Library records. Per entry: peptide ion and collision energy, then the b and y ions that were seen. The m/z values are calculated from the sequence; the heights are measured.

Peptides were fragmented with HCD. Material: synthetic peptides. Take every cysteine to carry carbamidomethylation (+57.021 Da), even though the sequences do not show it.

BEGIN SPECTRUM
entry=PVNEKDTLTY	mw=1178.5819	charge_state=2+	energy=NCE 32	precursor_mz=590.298
# peak_mz|Height %|assignment
182.081|100|y1
197.128|60|b2
283.129|98|y2
311.171|24|b3
392.695|14|b7++
396.213|1|y3
440.214|28|b4
449.237|8|b8++
499.761|14|b9++
568.309|17|b5
683.336|28|b6
740.383|16|y6
784.384|46|b7
897.468|36|b8
983.468|42|y8
998.515|13|b9
1082.536|14|y9
END SPECTRUM

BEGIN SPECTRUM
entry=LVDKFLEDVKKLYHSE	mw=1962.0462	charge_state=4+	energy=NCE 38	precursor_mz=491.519
# peak_mz|Height %|assignment
148.060|47|y1
213.160|26|b2
235.092|89|y2
328.187|6|b3
335.191|3|y8+++
372.151|100|y3
388.701|11|y6++
452.748|28|y7++
454.242|4|y11+++
456.282|6|b4
502.282|47|y8++
535.215|39|y4
545.963|15|y13+++
559.796|25|y9++
584.305|12|y14+++
603.350|21|b5
624.317|33|y10++
648.299|48|y5
680.859|60|y11++
754.393|72|y12++
776.394|80|y6
818.441|11|y13++
875.954|15|y14++
904.489|38|y7
1003.557|12|y8
1118.584|16|y9
1247.627|17|y10
1360.711|6|y11
END SPECTRUM

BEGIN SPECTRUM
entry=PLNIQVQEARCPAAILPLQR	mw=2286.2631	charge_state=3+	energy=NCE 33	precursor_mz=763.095
# peak_mz|Height %|assignment
175.119|15|y1
211.144|34|b2
257.161|1|y4++
303.178|2|y2
325.187|69|b3
438.271|14|b4
513.314|21|y4
566.330|8|b5
626.398|10|y5
647.874|5|y11++
655.338|3|b11++
665.398|3|b6
683.393|26|y12++
739.482|7|y6
747.914|10|y13++
774.901|3|b14++
810.520|9|y7
811.943|41|y14++
861.478|55|y15++
881.557|2|y8
925.507|84|y16++
978.609|14|y9
982.049|45|y17++
1039.070|100|y18++
1095.612|25|y19++
1138.640|7|y10
END SPECTRUM

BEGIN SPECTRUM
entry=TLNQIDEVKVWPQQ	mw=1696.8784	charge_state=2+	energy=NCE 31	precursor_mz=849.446
# peak_mz|Height %|assignment
147.076|9|y1
215.139|24|b2
275.135|10|y2
329.182|11|b3
372.188|100|y3
457.241|30|b4
558.267|25|y4
570.325|16|b5
785.430|20|y6
884.499|10|y7
913.463|8|b8
1128.568|26|y9
1140.626|24|b10
1241.652|12|y10
1326.705|16|b11
END SPECTRUM

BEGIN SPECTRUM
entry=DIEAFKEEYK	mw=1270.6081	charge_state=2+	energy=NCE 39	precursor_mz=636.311
# peak_mz|Height %|assignment
147.113|52|y1
229.118|100|b2
310.176|65|y2
348.682|2|y5++
358.161|47|b3
422.216|8|y6++
429.198|18|b4
439.219|17|y3
457.735|6|y7++
522.256|9|y8++
568.261|43|y4
576.266|3|b5
696.356|31|y5
833.404|5|b7
843.425|21|y6
914.462|20|y7
962.447|2|b8
1043.504|16|y8
END SPECTRUM

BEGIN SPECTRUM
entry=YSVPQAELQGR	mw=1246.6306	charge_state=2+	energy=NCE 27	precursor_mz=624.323
# peak_mz|Height %|assignment
232.140|2|y2
251.103|8|b2
360.199|1|y3
449.741|100|y8++
473.283|2|y4
499.275|10|y9++
602.326|3|y5
673.363|7|y6
801.421|3|y7
898.474|34|y8
997.543|1|y9
END SPECTRUM

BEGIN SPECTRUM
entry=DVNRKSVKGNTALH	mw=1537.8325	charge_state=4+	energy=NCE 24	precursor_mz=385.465
# peak_mz|Height %|assignment
156.077|35|y1
215.103|5|b2
221.126|2|y4++
269.161|6|y2
340.198|7|y3
350.690|3|b6++
352.205|4|y10+++
366.872|2|b10+++
370.706|7|y7++
400.555|1|b11+++
404.239|3|y11+++
420.240|3|y8++
424.234|2|b12+++
441.246|6|y4
442.253|100|y12+++
461.928|2|b13+++
463.756|12|y9++
464.272|6|b8++
475.276|10|y13+++
492.783|4|b9++
527.804|2|y10++
549.804|2|b10++
600.328|2|b11++
612.310|5|y6
613.342|2|b5
635.847|12|b12++
740.405|2|y7
END SPECTRUM

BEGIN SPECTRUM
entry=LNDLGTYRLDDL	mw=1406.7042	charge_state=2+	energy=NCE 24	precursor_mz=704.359
# peak_mz|Height %|assignment
132.102|4|y1
228.134|39|b2
247.129|12|y2
343.161|95|b3
362.156|4|y3
456.245|18|b4
475.240|4|y4
513.267|4|b5
533.282|1|y9++
581.299|7|b10++
590.796|2|y10++
614.314|3|b6
631.341|12|y5
638.812|21|b11++
647.817|6|y11++
777.378|1|b7
794.404|18|y6
895.452|18|y7
933.479|7|b8
952.473|100|y8
1046.563|6|b9
1065.557|24|y9
1161.590|7|b10
1180.584|40|y10
1276.617|4|b11
1294.627|10|y11
END SPECTRUM

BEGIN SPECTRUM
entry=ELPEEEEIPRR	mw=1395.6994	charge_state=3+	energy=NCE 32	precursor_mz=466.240
# peak_mz|Height %|assignment
175.119|11|y1
214.640|1|y3++
243.134|5|b2
271.182|9|y4++
335.703|4|y5++
400.225|9|y6++
428.273|6|y3
464.746|34|y7++
529.267|57|y8++
541.357|3|y4
577.794|100|y9++
670.399|2|y5
799.442|1|y6
928.485|1|y7
END SPECTRUM

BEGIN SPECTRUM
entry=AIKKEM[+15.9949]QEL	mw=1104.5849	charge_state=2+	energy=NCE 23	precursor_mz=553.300
# peak_mz|Height %|assignment
132.102|3|y1
185.128|15|b2
261.145|3|y2
313.223|4|b3
389.203|5|y3
423.231|6|b7++
441.318|5|b4
461.239|56|y7++
487.752|100|b8++
517.781|9|y8++
536.238|4|y4
570.361|7|b5
717.396|7|b6
793.376|20|y6
845.455|11|b7
921.471|33|y7
END SPECTRUM

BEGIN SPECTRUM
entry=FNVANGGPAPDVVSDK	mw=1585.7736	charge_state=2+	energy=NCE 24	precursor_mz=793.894
# peak_mz|Height %|assignment
147.113|4|y1
262.119|100|b2
262.140|4|y2
349.172|48|y3
361.187|71|b3
432.224|30|b4
448.240|24|y4
492.753|2|y10++
546.267|19|b5
547.309|10|y5
578.286|4|y12++
603.289|9|b6
613.804|8|y13++
660.310|14|b7
720.360|4|y15++
759.388|61|y7
828.400|9|b9
830.425|6|y8
927.478|89|y9
984.500|50|y10
1040.480|3|b11
1041.521|87|y11
1139.548|9|b12
1155.564|95|y12
1226.601|90|y13
1238.616|12|b13
1325.670|17|y14
END SPECTRUM